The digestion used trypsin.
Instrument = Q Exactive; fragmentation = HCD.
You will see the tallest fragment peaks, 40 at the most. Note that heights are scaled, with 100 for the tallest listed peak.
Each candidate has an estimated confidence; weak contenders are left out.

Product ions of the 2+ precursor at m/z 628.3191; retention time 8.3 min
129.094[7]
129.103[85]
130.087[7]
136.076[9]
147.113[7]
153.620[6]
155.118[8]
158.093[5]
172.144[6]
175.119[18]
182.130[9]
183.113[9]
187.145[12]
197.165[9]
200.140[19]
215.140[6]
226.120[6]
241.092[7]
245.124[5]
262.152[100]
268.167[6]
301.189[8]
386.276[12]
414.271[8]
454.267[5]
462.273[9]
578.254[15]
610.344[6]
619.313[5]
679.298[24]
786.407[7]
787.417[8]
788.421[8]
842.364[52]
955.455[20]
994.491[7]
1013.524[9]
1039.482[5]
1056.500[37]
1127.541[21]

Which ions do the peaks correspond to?
y2 at 262.152 | y8 at 842.364 | y10 at 1056.500 | y7 at 679.298 | y11 at 1127.541 | y9 at 955.455 | b2 at 200.140 | y1 at 175.119 | y6 at 578.254 | int TI-CO at 187.145 | a4 at 386.276 | b2-NH3 at 183.113 | b2-H2O at 182.130 | immonium Y at 136.076 | b4 at 414.271 | b3 at 301.189 | b10 at 994.491 | a2 at 172.144 | int TI at 215.140 | y10-NH3 at 1039.482 | y2-NH3 at 245.124 | y1-NH3 at 158.093 | p-H2O²⁺ at 619.313

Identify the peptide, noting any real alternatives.
1) KATIYTSGGDSR: 0.99